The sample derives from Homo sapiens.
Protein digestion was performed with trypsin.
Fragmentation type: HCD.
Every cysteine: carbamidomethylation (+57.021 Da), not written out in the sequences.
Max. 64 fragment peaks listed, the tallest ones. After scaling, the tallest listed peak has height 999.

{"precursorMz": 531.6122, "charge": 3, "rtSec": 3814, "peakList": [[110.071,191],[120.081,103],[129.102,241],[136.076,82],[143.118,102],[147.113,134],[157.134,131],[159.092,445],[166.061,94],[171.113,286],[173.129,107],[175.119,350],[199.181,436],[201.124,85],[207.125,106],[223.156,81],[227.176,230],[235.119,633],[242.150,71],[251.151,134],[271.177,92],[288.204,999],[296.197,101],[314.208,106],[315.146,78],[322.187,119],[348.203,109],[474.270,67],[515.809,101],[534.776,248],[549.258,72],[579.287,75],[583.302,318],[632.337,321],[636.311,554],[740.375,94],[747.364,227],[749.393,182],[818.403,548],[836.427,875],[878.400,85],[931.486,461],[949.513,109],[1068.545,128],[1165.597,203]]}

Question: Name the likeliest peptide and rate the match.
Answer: LGAWPHLAN[Deamidated]GTADLR (prob. 0.99)

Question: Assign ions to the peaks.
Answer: y1 (175.119); y2 (288.204); y4 (474.270); y6 (632.337); y7 (747.364); y8 (818.403); y9 (931.486); y10 (1068.545); y10^2+ (534.776); y11 (1165.597); y11^2+ (583.302); y14^2+ (740.375); b2 (171.113); b3 (242.150); y2-17 (271.177); a2 (143.118); int. PH-28 (207.125); int. HL-28 (223.156); int. PH (235.119); int. HL (251.151); int. GAW (315.146); int. HLA (322.187); int. PHL (348.203); Imm-H (110.071); Imm-W (159.092)

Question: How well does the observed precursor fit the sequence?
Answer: Compared with the calculated m/z (531.6108), the error amounts to +2.6 ppm.

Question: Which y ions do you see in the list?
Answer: y1, y2, y4, y6, y7, y8, y9, y10, y11 and y14.